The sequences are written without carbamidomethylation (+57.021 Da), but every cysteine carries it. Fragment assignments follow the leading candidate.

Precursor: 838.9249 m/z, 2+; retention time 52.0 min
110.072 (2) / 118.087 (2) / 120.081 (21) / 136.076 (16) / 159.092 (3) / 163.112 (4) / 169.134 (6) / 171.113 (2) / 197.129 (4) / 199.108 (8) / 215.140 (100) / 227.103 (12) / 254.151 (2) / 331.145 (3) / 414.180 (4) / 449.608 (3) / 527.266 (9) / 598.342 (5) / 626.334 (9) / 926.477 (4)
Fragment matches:
118.087,y1+
120.081,imm F
136.076,imm Y
169.134,a2+
197.129,b2+
199.108,int(PE-CO)
215.140,y2+
227.103,int(PE)
254.151,int(PVG)
331.145,int(GCL)
414.180,int(PVGC)
527.266,int(PVGCL)
598.342,a6+
626.334,b6+
926.477,b9+
Hits:
- VPVGCLVSNYFPEPV (prob. 0.85)
Theoretical neutral mass: 1675.8280 Da; Precursor mass error: +4.3 ppm; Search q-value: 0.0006; Protein match: Immunoglobulin heavy constant mu (IGHM, H9GZQ9); Residues: 152-166; Protein's organism: Equus caballus; Observed mass: 1675.835 Da; Specificity: one end was not made by the enzyme; Stretches of unproven order: V1-P2, V3-L6, V7-N9, Y10-E13

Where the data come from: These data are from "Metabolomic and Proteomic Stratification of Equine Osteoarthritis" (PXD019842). Origin (species): Equus caballus. Recorded for this sample: material: synovial fluid; extract: native (no depletion). Proteins were subjected to digestion with trypsin. MS used: Q Exactive.